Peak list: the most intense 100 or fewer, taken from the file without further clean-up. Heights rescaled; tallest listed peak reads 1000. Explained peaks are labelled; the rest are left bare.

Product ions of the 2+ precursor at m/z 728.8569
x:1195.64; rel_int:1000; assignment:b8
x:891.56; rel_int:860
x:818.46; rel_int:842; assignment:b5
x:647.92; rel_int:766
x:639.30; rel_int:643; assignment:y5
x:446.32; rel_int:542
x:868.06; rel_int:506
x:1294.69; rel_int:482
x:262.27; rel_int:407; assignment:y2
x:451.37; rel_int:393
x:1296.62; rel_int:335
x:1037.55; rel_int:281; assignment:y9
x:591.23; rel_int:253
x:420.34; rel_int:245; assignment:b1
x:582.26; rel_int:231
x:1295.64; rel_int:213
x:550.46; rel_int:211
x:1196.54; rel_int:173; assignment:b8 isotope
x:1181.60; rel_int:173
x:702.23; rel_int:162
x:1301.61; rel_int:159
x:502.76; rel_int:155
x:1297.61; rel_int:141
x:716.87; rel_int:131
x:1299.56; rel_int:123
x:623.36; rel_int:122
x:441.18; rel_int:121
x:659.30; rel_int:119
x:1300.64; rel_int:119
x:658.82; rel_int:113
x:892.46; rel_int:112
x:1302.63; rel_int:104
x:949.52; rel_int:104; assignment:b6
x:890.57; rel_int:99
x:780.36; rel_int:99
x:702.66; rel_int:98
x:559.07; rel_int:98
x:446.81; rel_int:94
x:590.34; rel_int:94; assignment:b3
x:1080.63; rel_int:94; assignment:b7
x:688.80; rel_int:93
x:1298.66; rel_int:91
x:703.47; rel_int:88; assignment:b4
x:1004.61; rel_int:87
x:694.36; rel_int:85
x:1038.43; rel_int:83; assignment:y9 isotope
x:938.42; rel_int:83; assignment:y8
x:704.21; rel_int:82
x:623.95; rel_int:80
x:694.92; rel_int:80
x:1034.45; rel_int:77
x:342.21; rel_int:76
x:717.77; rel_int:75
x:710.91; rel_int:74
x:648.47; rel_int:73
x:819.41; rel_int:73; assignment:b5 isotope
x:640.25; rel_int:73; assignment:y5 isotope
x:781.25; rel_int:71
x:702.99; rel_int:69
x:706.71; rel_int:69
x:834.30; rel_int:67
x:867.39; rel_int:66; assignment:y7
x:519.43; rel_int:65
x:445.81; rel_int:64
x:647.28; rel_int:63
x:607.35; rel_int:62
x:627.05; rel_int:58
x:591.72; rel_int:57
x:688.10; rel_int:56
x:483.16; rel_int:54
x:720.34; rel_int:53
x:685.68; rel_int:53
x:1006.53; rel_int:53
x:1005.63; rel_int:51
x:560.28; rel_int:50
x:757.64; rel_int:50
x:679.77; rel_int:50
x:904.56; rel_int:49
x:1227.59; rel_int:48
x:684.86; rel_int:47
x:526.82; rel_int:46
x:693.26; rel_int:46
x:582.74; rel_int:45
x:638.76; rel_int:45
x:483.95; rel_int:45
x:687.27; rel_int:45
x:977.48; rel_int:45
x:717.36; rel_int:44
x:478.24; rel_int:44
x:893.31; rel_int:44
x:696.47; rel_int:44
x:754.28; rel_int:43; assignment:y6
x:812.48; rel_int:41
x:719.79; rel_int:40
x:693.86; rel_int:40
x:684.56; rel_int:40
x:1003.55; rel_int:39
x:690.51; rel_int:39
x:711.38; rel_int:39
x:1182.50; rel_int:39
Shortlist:
* [TMTpro]-DVAIDMMDSR, probability 99%
Modified residues: a TMTpro tag on the N-terminus | Molecular formula: C53[13C]7H102N14[15N]2O21S2 | Intensity explained: 30% | Bonds covered: 8 of 9 | Protein: Syntaxin-5 (STX5, Q13190) | Taxon: Homo sapiens | Order taken from the database: S9-R10

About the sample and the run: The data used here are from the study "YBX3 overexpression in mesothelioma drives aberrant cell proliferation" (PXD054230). The sample was taken from Homo sapiens. Proteolysis: trypsin. MS2 spectra: CID, acquired on Orbitrap Fusion Lumos. Fragment masses are of low resolution, good to about 0.5 m/z.